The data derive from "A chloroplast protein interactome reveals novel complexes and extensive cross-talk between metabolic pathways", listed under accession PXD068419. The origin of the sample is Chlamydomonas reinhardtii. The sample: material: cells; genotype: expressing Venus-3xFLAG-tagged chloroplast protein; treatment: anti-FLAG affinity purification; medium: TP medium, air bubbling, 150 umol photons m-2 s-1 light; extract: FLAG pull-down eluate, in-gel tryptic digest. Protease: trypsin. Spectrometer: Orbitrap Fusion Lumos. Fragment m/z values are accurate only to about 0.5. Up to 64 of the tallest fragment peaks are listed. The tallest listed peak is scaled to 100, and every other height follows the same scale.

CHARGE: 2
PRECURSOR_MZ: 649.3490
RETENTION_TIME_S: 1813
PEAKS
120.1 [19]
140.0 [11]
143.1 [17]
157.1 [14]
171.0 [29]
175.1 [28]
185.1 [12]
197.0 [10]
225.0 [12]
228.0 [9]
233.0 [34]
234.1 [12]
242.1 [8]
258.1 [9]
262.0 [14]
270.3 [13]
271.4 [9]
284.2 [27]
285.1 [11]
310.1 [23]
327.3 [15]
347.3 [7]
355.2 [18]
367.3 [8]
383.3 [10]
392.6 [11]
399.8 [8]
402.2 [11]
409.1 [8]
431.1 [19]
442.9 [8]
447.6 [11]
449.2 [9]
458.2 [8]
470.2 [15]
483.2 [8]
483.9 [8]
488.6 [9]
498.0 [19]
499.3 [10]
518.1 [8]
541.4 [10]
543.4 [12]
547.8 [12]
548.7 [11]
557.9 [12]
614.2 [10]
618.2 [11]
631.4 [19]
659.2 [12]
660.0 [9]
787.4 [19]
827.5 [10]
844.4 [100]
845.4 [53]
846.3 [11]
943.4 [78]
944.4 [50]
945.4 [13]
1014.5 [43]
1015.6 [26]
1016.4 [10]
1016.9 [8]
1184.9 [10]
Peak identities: 175.1 [y1 +R], 262.0 [y2 +S], 409.1 [y3 +F], 659.2 [y5 +SY], 787.4 [y6 +Q], 844.4 [y7 +G], 943.4 [y8 +V], 1014.5 [y9 +A], 171.0 [b2 +LG], 284.2 [b3 +L], 355.2 [b4 +A], 157.1 [y1-H2O], 143.1 [a2], 327.3 [a4], 120.1 [imm. F], 845.4 [y7 13C], 944.4 [y8 13C], 1015.6 [y9 13C]
Call: LGLAVGQSYFSR
ID confidence: secure, 99%
Monoisotopic mass: 1296.6826 Da | Matched intensity: 52% | Cleavages seen: 9 of 11 | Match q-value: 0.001 | From protein: Chitinase (CHLRE_10g458350v5, A0A2K3DBP7) | Observed mass: 1296.683 Da